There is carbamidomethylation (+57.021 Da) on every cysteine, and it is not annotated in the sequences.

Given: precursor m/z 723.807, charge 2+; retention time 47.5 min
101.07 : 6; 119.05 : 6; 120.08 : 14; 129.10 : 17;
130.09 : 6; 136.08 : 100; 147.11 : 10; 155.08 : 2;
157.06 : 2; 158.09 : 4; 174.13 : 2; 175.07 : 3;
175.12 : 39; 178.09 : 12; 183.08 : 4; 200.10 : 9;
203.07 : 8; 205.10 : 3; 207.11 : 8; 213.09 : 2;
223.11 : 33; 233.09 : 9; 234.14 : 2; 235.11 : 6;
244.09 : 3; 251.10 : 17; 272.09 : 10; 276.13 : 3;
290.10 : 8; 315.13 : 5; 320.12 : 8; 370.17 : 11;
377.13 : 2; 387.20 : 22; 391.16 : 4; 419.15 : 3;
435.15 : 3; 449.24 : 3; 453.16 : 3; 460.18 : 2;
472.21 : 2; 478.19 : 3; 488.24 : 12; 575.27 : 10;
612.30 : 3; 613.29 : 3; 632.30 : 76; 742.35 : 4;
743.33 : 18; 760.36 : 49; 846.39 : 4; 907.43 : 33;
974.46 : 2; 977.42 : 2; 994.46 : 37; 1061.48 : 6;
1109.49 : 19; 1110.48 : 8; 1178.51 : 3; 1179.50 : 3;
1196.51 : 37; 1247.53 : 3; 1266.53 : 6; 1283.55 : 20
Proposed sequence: YSSDSFQGSTPDR
Confidence in the match: 99%
Mods: none
Bond coverage: 11 of 12
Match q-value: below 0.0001
Order not fixed by the main ion series: P11-D12
Peaks accounted for: 101.07 (immonium Q) | 120.08 (immonium F) | 136.08 (immonium Y) | 157.06 (internal SS-18) | 158.09 (y1-17) | 175.07 (internal SS) | 175.12 (y1) | 203.07 (internal SD) | 207.11 (internal SF-28) | 213.09 (internal PD) | 223.11 (a2) | 233.09 (b2-18) | 235.11 (internal SF) | 251.10 (b2) | 272.09 (internal SSD-18) | 276.13 (internal FQ) | 290.10 (internal SSD) | 320.12 (b3-18) | 370.17 (y3-17) | 377.13 (internal SSDS) | 387.20 (y3) | 435.15 (b4-18) | 453.16 (b4) | 478.19 (internal DSFQ) | 488.24 (y4) | 575.27 (y5) | 632.30 (y6) | 742.35 (y7-18) | 743.33 (y7-17) | 760.36 (y7) | 907.43 (y8) | 977.42 (y9-17) | 994.46 (y9) | 1109.49 (y10) | 1178.51 (y11-18) | 1179.50 (y11-17) | 1196.51 (y11) | 1266.53 (y12-17) | 1283.55 (y12)

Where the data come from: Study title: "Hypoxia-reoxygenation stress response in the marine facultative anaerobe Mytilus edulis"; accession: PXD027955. organism=Mytilus edulis. Experimental condition: material: digestive gland mitochondria; extract: phosphoprotein enrichment; treatment: normoxic control. Digestion enzyme: trypsin. Mass spectrometer used: Q Exactive.